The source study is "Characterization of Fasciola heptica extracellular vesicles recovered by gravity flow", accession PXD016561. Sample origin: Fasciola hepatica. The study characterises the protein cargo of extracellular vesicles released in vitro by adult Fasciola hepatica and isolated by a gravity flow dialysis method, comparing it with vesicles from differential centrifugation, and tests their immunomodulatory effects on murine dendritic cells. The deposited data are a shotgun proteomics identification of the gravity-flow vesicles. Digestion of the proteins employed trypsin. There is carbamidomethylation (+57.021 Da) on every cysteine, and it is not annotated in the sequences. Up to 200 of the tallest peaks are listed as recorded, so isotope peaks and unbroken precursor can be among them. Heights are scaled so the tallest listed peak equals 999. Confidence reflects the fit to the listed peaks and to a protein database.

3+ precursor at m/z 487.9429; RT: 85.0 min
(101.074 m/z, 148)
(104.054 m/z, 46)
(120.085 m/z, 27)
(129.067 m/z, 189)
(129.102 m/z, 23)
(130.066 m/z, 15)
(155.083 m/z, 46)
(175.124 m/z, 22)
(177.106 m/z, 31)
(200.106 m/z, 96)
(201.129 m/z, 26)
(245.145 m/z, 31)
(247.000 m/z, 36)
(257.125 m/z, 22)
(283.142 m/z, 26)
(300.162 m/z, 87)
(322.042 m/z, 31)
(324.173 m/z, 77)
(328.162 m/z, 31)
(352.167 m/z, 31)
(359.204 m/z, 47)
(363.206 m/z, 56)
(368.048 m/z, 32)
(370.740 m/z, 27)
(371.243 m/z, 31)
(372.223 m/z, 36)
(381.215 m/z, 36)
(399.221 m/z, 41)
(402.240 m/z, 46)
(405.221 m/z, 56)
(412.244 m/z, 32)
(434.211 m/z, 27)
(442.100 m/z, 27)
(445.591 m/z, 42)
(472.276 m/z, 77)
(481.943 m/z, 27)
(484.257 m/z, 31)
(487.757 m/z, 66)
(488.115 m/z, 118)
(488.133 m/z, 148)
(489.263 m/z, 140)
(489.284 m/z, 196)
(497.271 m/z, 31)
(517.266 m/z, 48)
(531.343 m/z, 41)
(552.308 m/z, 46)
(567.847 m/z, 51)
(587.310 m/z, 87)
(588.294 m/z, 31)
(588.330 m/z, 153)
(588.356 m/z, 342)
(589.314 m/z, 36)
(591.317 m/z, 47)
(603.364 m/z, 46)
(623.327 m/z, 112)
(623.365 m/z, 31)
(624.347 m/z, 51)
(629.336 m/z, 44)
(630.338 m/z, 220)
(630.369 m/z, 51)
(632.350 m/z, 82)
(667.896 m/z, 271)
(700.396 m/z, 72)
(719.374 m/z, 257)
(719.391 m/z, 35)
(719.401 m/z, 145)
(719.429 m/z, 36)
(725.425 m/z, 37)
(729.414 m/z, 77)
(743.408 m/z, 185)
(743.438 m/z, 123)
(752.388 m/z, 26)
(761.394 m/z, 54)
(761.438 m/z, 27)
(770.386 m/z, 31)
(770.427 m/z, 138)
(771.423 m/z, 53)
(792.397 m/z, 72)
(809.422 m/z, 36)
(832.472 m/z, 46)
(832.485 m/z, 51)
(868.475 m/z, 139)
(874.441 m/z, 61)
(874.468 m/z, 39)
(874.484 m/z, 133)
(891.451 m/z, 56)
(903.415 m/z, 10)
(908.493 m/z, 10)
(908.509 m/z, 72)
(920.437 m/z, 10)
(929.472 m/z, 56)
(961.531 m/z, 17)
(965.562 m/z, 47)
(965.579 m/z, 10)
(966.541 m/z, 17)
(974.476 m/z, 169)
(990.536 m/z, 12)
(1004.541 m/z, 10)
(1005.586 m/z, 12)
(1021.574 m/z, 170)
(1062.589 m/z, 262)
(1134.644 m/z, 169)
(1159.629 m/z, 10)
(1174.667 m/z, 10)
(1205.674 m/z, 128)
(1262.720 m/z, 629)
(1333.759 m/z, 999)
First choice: GAAGALLVYDVTRR (firm, 99%)
Modifications: none
Matched intensity: 31%
Bonds covered: 8 of 13
Taxon: Fasciola hepatica
Order taken from the database: G1-A2, Y9-D10, V11-R14
Interpreted peaks: 1333.759 y12+, 1262.720 y11+, 129.067 b2+, 1021.574 y8+, 1134.644 y9+, 200.106 b3+, 792.397 y6-NH3+, 405.221 y6++, 891.451 y7-NH3+, 567.847 y9++, 603.364 y10++, 629.336 y5-NH3+, 531.343 y4+, 809.422 y6+, 328.162 b5+, 481.943 p-H2O+++, 257.125 b4+, 908.493 y7+, 1004.541 y8-NH3+